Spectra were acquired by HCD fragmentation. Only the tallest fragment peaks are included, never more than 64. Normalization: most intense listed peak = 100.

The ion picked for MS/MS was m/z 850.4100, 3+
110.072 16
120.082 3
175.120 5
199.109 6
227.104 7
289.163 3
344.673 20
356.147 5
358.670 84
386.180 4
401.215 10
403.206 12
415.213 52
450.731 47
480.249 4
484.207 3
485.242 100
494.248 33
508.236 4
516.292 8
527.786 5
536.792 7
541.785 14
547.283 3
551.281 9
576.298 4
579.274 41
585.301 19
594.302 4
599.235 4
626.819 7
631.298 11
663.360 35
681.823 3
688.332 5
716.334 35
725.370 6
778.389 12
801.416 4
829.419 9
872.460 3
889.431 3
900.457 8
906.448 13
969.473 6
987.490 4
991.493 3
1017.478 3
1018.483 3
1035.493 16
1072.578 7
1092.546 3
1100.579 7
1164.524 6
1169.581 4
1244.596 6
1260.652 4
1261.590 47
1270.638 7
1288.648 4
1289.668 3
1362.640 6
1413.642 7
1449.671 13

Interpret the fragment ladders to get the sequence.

Converting the precursor at m/z 850.4100 (3+) to neutral mass gives 2548.208 Da.

y ladder, read from the C-terminal end, beginning with water plus a proton (19.018):
y1 175.120: +156.102 = R
y2 289.163: +114.043 = N
y3 403.206: +114.043 = N
y4 516.292: +113.086 = L/I
y5 663.360: +147.068 = F
y6 778.389: +115.029 = D
y7 906.448: +128.059 = Q
y8 1035.493: +129.045 = E
y10 1261.590: +226.097 = possibly E + P (order not shown)
y11 1362.640: +101.050 = T
y12 1449.671: +87.031 = S
MH+ exceeds the last y ion by 1099.54, corresponding to unidentified residues

b series, read from the N-terminus, beginning at a proton (1.007):
b? 508.236: +507.229 = unidentified residues
b? 579.274: +71.038 = A
b? 716.334: +137.060 = H
b? 829.419: +113.085 = L/I
b? 900.457: +71.038 = A
b? 987.490: +87.033 = S
b? 1100.579: +113.089 = L/I
b? 1288.648: +188.069 = possibly G + M, or S + T (order not shown)

What the steps support is [507.229 Da]AHLASLST[226.097 Da]EQDFLNNR; they leave the rest open. L = Leu or Ile.

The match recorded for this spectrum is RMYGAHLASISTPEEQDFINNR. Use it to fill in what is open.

507.229: RMYG, 507.226 by calculation
226.097: PE, 226.095 by calculation
Peptide mass: 2548.213 Da (calculated).

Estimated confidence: 0.90
Peak annotations:
mz,ion
485.242,b9-H2O++
358.670,b6++
415.213,b7++
450.731,b8++
1261.590,y10
579.274,b5
716.334,b6
663.360,y5
494.248,b9++
585.301,b11-H2O++
1035.493,y8
110.072,Imm-H
541.785,b10-H2O++
1449.671,y12
906.448,y7
778.389,y6
403.206,y3
631.298,y10++
551.281,a5
829.419,b7
516.292,y4
900.457,b8
1270.638,b12-H2O
227.104,PE internal
1072.578,a10
1100.579,b10
969.473,b9-H2O
199.109,TP internal
1362.640,y11
356.147,PEE internal
175.120,y1
599.235,PEEQD internal
987.490,b9
1260.652,a12
386.180,y3-NH3
1288.648,b12
594.302,b11++
508.236,b4
872.460,a8
1017.478,b18++
120.082,Imm-F
681.823,y11++
289.163,y2
484.207,PEEQ internal